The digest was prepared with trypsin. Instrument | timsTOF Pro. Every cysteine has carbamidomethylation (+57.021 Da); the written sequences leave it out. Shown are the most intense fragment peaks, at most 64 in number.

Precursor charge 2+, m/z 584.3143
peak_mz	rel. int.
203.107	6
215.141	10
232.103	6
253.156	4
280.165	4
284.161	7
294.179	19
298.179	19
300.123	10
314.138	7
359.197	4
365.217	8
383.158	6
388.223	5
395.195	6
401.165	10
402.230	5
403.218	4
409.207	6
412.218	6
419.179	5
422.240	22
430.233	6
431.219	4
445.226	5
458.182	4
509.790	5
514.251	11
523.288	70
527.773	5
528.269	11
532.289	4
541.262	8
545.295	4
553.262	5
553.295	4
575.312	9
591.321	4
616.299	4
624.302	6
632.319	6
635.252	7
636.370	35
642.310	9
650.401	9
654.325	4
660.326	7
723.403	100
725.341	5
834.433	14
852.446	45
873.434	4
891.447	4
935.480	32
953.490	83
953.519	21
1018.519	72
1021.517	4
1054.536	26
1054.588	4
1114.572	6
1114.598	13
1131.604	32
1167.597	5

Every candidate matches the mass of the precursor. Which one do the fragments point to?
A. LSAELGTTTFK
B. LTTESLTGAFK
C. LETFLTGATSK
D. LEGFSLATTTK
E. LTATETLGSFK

Answer: B
Matched b and y ions per candidate: 4 for A, 13 for B, 3 for C, 3 for D and 6 for E.

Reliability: 99%
Peak assignments: 294.179 y2, 365.217 y3, 422.240 y4, 523.288 y5, 636.370 y6, 723.403 y7, 852.446 y8, 953.490 y9, 1054.536 y10, 527.773 y10++, 215.141 b2, 445.226 b4, 1021.517 b10, 834.433 y8-H2O, 935.480 y9-H2O, 298.179 b3-H2O, 514.251 b5-H2O, 575.312 p-H2O++, 419.179 int(TTES)